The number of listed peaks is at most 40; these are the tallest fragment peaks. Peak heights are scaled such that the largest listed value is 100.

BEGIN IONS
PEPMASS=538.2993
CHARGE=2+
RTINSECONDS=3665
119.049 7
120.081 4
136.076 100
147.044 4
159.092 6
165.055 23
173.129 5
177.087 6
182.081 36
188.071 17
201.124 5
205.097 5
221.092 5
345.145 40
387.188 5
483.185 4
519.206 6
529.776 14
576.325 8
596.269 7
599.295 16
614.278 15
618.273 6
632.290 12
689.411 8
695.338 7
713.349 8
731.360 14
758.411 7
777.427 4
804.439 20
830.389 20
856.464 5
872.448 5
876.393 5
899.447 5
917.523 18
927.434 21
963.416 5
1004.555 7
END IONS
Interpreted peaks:
- y1, 205.097
- y4, 576.325
- y5, 689.411
- y6, 804.439
- y7, 917.523
- y8, 1004.555
- b4, 387.188
- Imm-W, 159.092
Candidate: ASLDISRKW - 99%
Modified residues: none; Elemental formula: C48H78N14O14; Theoretical neutral mass: 1074.5822 Da; Intensity explained: 15%; Cleavages seen: 6 of 8; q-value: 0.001; Protein match: Large ribosomal subunit protein uL22m (MRPL22, Q9NWU5); Organism: Homo sapiens

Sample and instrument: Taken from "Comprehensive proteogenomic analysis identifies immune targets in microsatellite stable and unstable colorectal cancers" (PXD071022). Source organism: Homo sapiens. Digestion protocol: none (no protease). The instrument was Orbitrap Ascend.